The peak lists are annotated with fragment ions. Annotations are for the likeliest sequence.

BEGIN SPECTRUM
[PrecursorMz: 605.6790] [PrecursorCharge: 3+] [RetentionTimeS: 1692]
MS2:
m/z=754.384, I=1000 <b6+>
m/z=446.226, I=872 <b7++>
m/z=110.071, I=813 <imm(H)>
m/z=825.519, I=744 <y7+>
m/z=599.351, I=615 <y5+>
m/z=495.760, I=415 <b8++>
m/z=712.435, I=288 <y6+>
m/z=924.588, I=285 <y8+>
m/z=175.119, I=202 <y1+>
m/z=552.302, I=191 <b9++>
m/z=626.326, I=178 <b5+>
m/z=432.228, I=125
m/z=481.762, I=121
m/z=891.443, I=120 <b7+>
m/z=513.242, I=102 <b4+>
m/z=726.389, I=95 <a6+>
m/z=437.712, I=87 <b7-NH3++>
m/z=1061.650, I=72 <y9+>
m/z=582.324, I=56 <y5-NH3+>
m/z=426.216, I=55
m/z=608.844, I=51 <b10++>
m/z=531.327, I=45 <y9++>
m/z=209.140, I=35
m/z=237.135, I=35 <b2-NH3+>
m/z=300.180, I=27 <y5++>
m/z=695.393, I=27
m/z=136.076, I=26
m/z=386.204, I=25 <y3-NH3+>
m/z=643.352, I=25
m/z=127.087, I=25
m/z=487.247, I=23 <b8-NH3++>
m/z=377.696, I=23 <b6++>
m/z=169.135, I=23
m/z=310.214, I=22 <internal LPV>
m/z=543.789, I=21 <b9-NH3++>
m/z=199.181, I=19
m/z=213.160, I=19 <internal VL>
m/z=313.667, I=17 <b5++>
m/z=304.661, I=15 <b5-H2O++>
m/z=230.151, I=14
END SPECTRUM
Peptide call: RPD[Carbamidomethyl]SLQHVLLPVLDR, 0.40; [Carbamidomethyl]-RPDSLQHVLLPVLDR, 0.30; something unlisted, 0.30
Observed mass: 1814.015 Da

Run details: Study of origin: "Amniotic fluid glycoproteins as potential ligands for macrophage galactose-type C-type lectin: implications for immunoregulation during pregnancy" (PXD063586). The sample was taken from Homo sapiens. Sample conditions: material: amniotic fluid. Proteolytic enzyme: trypsin. The instrument was Orbitrap Exploris 480.